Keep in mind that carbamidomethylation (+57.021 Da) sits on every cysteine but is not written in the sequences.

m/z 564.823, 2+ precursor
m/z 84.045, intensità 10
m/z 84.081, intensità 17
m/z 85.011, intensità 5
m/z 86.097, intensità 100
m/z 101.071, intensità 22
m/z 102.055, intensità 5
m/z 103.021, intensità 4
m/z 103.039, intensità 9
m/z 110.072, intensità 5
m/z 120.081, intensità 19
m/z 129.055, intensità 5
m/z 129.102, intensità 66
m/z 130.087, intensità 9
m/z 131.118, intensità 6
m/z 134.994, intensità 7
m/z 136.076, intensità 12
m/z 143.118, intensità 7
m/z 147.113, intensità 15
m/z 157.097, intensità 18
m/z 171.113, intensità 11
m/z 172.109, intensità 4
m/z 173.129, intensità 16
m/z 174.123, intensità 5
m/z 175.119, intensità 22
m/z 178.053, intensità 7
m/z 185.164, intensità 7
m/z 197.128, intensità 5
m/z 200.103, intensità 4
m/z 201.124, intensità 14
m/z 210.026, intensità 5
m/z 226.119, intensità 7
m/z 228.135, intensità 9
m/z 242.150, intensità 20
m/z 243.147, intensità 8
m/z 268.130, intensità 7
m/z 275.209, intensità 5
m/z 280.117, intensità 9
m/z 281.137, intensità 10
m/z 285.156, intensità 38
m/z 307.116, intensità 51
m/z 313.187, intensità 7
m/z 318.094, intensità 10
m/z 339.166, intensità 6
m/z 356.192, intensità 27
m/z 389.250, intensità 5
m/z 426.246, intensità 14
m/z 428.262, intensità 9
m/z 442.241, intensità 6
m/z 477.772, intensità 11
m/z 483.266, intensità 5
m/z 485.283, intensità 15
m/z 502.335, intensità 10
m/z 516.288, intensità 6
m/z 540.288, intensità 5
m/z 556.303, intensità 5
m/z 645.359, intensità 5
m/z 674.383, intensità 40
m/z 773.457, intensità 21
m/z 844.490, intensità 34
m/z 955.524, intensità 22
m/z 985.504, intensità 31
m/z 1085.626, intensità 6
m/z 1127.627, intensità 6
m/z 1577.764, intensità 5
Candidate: (carb)-LQAVGDLNKK (high)
Modified residues: carbamylation on the N-terminus
Chemical formula: C48H85N15O16
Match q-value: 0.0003
Residues the ladder does not order: G5-D6
Assignments: y1 = 147.113, y2 = 275.209, y3 = 389.250, y4 = 502.335, y6 = 674.383, y7 = 773.457, y8 = 844.490, b1 = 157.097, b2 = 285.156, b3 = 356.192, y1-NH3 = 130.087, y9-NH3 = 955.524, y9-H2O 2+ = 477.772, b2-NH3 = 268.130, b3-NH3 = 339.166, a1 = 129.102, internal-AV-CO = 143.118, internal-AV = 171.113, internal-QA-CO = 172.109, internal-QA = 200.103, internal-LN = 228.135, internal-NK = 243.147, Imm-Q-NH3 = 84.045, Imm-K-NH3 = 84.081, Imm-L/I = 86.097, Imm-Q = 101.071

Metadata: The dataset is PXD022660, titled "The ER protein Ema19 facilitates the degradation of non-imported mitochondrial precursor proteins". The study covers Chlamydomonas reinhardtii and Saccharomyces cerevisiae. Sample details: material: cell lysate; medium: full medium with 2% glucose; extract: GFP-Trap co-immunoprecipitation, on-bead tryptic digest. Digestion enzyme: trypsin. Mass spectrometer: Q Exactive HF. Fragments with a clear isotope pattern were recalculated as singly charged ions.